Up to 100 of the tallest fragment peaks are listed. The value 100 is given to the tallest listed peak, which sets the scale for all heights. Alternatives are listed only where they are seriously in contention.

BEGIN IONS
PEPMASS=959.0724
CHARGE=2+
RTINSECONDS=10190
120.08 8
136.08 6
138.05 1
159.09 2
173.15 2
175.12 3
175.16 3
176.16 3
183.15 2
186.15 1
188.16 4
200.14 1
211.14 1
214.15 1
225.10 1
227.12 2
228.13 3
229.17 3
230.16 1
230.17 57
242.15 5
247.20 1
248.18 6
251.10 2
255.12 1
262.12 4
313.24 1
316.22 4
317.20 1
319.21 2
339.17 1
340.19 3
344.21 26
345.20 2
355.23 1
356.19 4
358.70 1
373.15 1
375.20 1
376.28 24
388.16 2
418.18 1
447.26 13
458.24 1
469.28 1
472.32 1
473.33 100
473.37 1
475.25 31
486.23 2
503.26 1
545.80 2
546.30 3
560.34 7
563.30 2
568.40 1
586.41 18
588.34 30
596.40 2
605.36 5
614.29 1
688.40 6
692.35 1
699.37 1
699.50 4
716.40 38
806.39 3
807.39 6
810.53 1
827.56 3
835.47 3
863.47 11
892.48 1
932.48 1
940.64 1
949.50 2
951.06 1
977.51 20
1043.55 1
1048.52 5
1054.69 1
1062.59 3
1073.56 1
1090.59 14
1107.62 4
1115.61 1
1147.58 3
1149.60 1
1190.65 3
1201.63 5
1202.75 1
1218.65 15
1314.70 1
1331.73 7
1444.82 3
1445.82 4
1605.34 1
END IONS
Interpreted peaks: 376.28: y1; 473.33: y2; 586.41: y3; 699.50: y4; 827.56: y5; 940.64: y6; 344.21: b1; 475.25: b2; 588.34: b3; 716.40: b4; 863.47: b5; 977.51: b6; 1090.59: b7; 1218.65: b8; 1331.73: b9; 1444.82: b10; 568.40: y3-H2O; 810.53: y5-NH3; 699.37: b4-NH3; 1073.56: b7-NH3; 1201.63: b8-NH3; 1314.70: b9-NH3; 316.22: a1; 447.26: a2; 560.34: a3; 688.40: a4; 835.47: a5; 1062.59: a7; 1190.65: a8; 183.15: int LP-CO; 200.14: int NL-CO; 211.14: int LP; 214.15: int LQ-CO; 228.13: int NL; 242.15: int LQ; 262.12: int FN; 355.23: int LQI; 356.19: int NLQ; 375.20: int FNL; 469.28: int NLQI; 503.26: int LQFN; 120.08: imm(F); 230.17: cleaved tag; 1445.82: b10 isotope
Rank 1: (+229.16)-NMLQFNLQILPK(+229.16)
Assignment confidence: 0.99
Mods: a TMT 6/10/11-plex tag on the N-terminus and a TMT 6/10/11-plex tag on K12 | Elemental formula: C83[13C]8H151N19[15N]2O21S | Protein match: Eukaryotic translation initiation factor 3 subunit D (EIF3D, O15371) | Species: Homo sapiens | Measured neutral mass: 1916.130 Da | Stretches of unproven order: none

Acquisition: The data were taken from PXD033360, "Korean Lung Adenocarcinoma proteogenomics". The sample was prepared from Homo sapiens. Conditions of this sample: material: lung tissue; clinical group: never-smoker lung adenocarcinoma without EGFR or ALK alteration; extract: tryptic peptides, high-pH reversed-phase fraction, global proteome; fraction: 6. Digest: trypsin. Acquisition: HCD on Q Exactive.